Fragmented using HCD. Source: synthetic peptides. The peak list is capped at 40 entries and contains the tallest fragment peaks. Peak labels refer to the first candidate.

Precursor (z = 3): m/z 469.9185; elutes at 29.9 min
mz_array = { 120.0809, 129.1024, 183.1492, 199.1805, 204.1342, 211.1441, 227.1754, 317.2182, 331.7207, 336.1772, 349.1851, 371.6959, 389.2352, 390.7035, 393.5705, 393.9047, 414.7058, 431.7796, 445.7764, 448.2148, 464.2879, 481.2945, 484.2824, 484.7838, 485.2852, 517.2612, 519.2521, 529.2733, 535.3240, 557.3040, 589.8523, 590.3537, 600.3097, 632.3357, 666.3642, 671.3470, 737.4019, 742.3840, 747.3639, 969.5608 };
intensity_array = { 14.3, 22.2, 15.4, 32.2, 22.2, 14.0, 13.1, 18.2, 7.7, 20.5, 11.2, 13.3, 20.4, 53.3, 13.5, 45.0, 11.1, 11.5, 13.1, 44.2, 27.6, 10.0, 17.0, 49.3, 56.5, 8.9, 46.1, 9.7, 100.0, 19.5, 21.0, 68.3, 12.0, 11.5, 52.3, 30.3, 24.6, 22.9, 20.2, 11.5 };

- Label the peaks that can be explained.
    204.1342 y2 +GK
  317.2182 y3 +I
  464.2879 y4 +F
  535.3240 y5 +A
  666.3642 y6 +M
  737.4019 y7 +A
  557.3040 b7
  671.3470 b8 +N
  336.1772 b8++
  742.3840 b9 +A
  371.6959 b9++
  129.1024 y1-H2O
  120.0809 immonium F

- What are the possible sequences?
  {"AAKAGSANAMAFIGK": 0.99}

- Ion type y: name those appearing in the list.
  y2, y3, y4, y5, y6 and y7.

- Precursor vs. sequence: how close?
  Error in ppm: -0.2 (calculated m/z 469.9186).

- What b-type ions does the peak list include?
  b7, b8 and b9.